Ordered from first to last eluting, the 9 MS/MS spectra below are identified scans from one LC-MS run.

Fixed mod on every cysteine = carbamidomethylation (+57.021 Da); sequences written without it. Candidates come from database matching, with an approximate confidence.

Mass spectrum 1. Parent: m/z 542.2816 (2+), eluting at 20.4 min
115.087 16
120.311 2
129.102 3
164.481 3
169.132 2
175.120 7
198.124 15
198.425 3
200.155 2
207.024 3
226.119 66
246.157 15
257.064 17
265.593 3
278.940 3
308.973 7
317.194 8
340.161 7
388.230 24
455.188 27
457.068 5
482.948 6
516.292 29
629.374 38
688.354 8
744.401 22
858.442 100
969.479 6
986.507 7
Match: PQNDLQAAAR (0.99)
Calculated monoisotopic mass: 1082.5469 Da
Mass error: +1.6 ppm
Explained intensity: 81%
Protein: Chromodomain-helicase-DNA-binding protein 1-like (CHD1L, Q86WJ1)
Organism: Homo sapiens
Order not shown by the fragments: none
What each peak is:
mz,ion
858.442,y8
226.119,b2
629.374,y6
516.292,y5
455.188,b4
388.230,y4
744.401,y7
198.124,a2
246.157,y2
317.194,y3
986.507,y9
175.120,y1
340.161,b3
969.479,y9-NH3

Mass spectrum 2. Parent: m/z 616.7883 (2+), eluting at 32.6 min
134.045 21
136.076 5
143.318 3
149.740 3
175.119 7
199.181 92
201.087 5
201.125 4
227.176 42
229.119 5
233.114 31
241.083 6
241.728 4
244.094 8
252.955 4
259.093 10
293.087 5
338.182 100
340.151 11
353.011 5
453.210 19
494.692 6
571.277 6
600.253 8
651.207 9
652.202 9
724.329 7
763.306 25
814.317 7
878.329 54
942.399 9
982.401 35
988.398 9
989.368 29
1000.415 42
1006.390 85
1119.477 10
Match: ILQDYM[Oxidation]DYR (0.99)
Calculated monoisotopic mass: 1231.5543 Da
Mass error: +6.3 ppm
Explained intensity: 66%
Protein: Chromodomain-helicase-DNA-binding protein 1-like (CHD1L, Q86WJ1)
Organism: Homo sapiens
Order not shown by the fragments: Y5-M6
What each peak is:
mz,ion
338.182,y2
199.181,a2
1006.390,y7
878.329,y6
227.176,b2
989.368,y7-NH3
763.306,y5
453.210,y3
1119.477,y8
942.399,y7-CH4SO
244.094,int. QD
175.119,y1
494.692,y7-H2O++
136.076,Y immonium

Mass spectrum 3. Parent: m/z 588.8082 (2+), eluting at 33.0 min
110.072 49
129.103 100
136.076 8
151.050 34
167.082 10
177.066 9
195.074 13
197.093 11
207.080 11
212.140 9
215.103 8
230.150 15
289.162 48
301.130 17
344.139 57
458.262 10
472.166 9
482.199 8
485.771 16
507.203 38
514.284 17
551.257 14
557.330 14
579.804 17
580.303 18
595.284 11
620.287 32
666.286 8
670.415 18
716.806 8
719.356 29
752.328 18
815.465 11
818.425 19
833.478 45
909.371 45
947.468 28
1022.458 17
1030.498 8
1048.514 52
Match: KTEVVIYHGM (0.99)
Calculated monoisotopic mass: 1175.6009 Da
Mass error: +0.8 ppm
Explained intensity: 59%
Protein: Chromodomain-helicase-DNA-binding protein 1-like (CHD1L, Q86WJ1)
Organism: Homo sapiens
Order not shown by the fragments: none
What each peak is:
mz,ion
344.139,y3
1048.514,y9
110.072,H immonium
833.478,b7
507.203,y4
620.287,y5
719.356,y6
947.468,y8
818.425,y7
670.415,b6
580.303,p-H2O++ iso1
301.130,int. YH
514.284,b9++
579.804,p-H2O++
485.771,b8++
230.150,b2
557.330,b5
815.465,b7-H2O
207.080,y2
458.262,b4
212.140,b2-H2O
1030.498,y9-H2O
136.076,Y immonium

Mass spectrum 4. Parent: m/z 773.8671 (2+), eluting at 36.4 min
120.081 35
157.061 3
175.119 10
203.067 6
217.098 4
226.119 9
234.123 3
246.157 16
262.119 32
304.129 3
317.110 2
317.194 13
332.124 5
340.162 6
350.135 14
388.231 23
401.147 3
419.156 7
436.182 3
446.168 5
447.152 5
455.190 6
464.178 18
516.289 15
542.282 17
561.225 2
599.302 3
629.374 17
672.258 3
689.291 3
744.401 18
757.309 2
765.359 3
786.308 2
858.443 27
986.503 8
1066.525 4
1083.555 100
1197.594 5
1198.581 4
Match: SDFNPQNDLQAAAR (0.99)
Calculated monoisotopic mass: 1545.7172 Da
Mass error: +1.6 ppm
Explained intensity: 94%
Protein: Chromodomain-helicase-DNA-binding protein 1-like (CHD1L, Q86WJ1)
Organism: Homo sapiens
Order not shown by the fragments: S1-D2
What each peak is:
mz,ion
1083.555,y10
120.081,F immonium
262.119,int. FN
858.443,y8
388.231,y4
464.178,b4
744.401,y7
542.282,y10++
629.374,y6
246.157,y2
516.289,y5
350.135,b3
317.194,y3
175.119,y1
226.119,int. PQ
986.503,y9
455.190,int. PQND
203.067,b2
340.162,int. NPQ
1197.594,y11
447.152,b4-NH3
332.124,b3-H2O
446.168,b4-H2O
1066.525,y10-NH3
672.258,b6-NH3
234.123,int. FN-CO
436.182,a4
765.359,p-NH3++
689.291,b6
599.302,y11++
561.225,b5
786.308,b7-NH3

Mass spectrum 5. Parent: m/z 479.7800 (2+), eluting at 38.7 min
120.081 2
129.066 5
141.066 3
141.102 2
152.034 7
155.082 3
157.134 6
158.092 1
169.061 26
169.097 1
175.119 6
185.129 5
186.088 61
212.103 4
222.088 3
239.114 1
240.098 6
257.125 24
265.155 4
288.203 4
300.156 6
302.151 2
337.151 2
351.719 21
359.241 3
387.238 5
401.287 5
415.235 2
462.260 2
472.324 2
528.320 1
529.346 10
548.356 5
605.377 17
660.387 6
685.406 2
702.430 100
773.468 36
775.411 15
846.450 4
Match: GQAPGFLLR (0.99)
Calculated monoisotopic mass: 957.5396 Da
Mass error: +6.1 ppm
Explained intensity: 80%
Protein: Chromodomain-helicase-DNA-binding protein 1-like (CHD1L, Q86WJ1)
Organism: Homo sapiens
Order not shown by the fragments: G1-Q2
What each peak is:
mz,ion
702.430,y6
186.088,b2
773.468,y7
169.061,b2-NH3
257.125,b3
351.719,y6++
605.377,y5
175.119,y1
240.098,b3-NH3
401.287,y3
548.356,y4
387.238,y7++
288.203,y2
155.082,int. PG
302.151,int. PGF
120.081,F immonium
337.151,b4-NH3
141.102,int. AP-CO
685.406,y6-NH3
415.235,int. PGFL
528.320,int. PGFLL
169.097,int. AP
158.092,a2
239.114,b3-H2O

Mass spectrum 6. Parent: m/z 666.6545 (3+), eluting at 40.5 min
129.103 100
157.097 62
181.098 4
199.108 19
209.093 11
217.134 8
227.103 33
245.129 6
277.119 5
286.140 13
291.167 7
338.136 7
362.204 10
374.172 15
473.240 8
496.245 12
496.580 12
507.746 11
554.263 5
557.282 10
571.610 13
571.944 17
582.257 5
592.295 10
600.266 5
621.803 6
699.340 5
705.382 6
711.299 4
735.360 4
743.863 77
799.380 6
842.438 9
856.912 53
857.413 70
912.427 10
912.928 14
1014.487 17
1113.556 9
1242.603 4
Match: GVEPEPFEVGDHLTEASGK (0.99)
Calculated monoisotopic mass: 1996.9378 Da
Mass error: +1.9 ppm
Explained intensity: 92%
Protein: Chromodomain-helicase-DNA-binding protein 1-like (CHD1L, Q86WJ1)
Organism: Homo sapiens
Order not shown by the fragments: G1-V2, P4-E5, P6-F7, G10-D11, T14-E15, S17-K19
What each peak is:
mz,ion
129.103,a2
743.863,y14++
857.413,y16++ iso1
157.097,b2
856.912,y16++
227.103,int. EP
199.108,int. EP-CO
571.944,y16+++ iso1
1014.487,y10
374.172,int. EPF
912.928,y17-NH3++
571.610,y16+++
286.140,b3
507.746,y10++
209.093,int. EP-H2O
557.282,y11++
912.427,y17-H2O++
362.204,y4
592.295,y6
1113.556,y11
842.438,y8
473.240,y5-H2O
217.134,int. PF-CO
291.167,y3
621.803,y12++
799.380,y15-H2O++
245.129,int. PF
705.382,y7
600.266,int. PEPFE
699.340,int. PEPFEV
277.119,int. FE
1242.603,y12

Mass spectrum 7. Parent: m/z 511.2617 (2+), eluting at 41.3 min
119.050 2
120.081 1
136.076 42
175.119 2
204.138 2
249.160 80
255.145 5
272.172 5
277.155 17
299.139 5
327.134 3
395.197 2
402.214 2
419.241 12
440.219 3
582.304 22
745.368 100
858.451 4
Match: YIYYFPR (0.99)
Calculated monoisotopic mass: 1020.5069 Da
Mass error: +1.9 ppm
Explained intensity: 98%
Protein: Chromodomain-helicase-DNA-binding protein 1-like (CHD1L, Q86WJ1)
Organism: Homo sapiens
Order not shown by the fragments: none
What each peak is:
mz,ion
745.368,y5
249.160,a2
136.076,Y immonium
582.304,y4
277.155,b2
419.241,y3
299.139,int. YY-CO
255.145,y2-NH3
272.172,y2
858.451,y6
327.134,int. YY
440.219,b3
175.119,y1
402.214,y3-NH3
120.081,F immonium

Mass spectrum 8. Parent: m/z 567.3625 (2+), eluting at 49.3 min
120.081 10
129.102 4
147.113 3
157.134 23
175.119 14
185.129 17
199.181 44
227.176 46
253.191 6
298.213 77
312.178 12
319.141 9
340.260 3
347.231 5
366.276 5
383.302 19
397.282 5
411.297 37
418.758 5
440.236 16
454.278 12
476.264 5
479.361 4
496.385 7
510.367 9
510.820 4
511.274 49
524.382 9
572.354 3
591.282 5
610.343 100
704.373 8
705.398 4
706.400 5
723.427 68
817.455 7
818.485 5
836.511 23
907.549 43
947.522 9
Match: LLALIVAQHR (0.99)
Calculated monoisotopic mass: 1132.7081 Da
Mass error: +2.1 ppm
Explained intensity: 86%
Protein: Chromodomain-helicase-DNA-binding protein 1-like (CHD1L, Q86WJ1)
Organism: Homo sapiens
Order not shown by the fragments: none
What each peak is:
mz,ion
610.343,y5
298.213,b3
723.427,y6
511.274,y4
227.176,b2
199.181,a2
907.549,y8
411.297,b4
157.134,int. LA-CO
836.511,y7
383.302,a4
185.129,int. LA
440.236,y3
175.119,y1
312.178,y2
454.278,y8++
524.382,b5
496.385,a5
397.282,int. ALIV
418.758,y7++
706.400,y6-NH3
510.820,y9++

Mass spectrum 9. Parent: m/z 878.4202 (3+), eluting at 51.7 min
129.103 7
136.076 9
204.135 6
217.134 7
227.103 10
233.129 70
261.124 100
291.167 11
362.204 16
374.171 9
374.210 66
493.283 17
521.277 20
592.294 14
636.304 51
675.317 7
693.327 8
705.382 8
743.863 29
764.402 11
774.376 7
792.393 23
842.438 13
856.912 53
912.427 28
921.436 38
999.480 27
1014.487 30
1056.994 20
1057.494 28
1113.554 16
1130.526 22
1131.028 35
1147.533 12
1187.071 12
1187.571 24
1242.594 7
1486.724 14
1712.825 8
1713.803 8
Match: PYLFDGVEPEPFEVGDHLTEASGK (0.99)
Calculated monoisotopic mass: 2632.2333 Da
Mass error: +2.1 ppm
Explained intensity: 98%
Protein: Chromodomain-helicase-DNA-binding protein 1-like (CHD1L, Q86WJ1)
Organism: Homo sapiens
Order not shown by the fragments: P1-Y2, P9-E10, P11-F12, G15-D16, T19-E20, G23-K24
What each peak is:
mz,ion
261.124,b2
233.129,a2
374.210,b3
856.912,y16++
636.304,b5
921.436,b8
1131.028,y21++ iso1
1014.487,y10
743.863,y14++
1057.494,y20++ iso1
912.427,y17-H2O++
999.480,y19++
1187.571,y22++ iso1
792.393,b7
1130.526,y21++
521.277,b4
1056.994,y20++
493.283,a4
362.204,y4
1113.554,y11
1486.724,y14
592.294,y6
842.438,y8
1187.071,y22++
1147.533,b10
764.402,a7
291.167,y3
227.103,int. EP
136.076,Y immonium
374.171,int. EPF
705.382,y7
1712.825,y16
693.327,b6
129.103,y1-H2O
1242.594,y12
675.317,b6-H2O
204.135,y2

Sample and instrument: The material is from Homo sapiens. The method of fragmentation was HCD.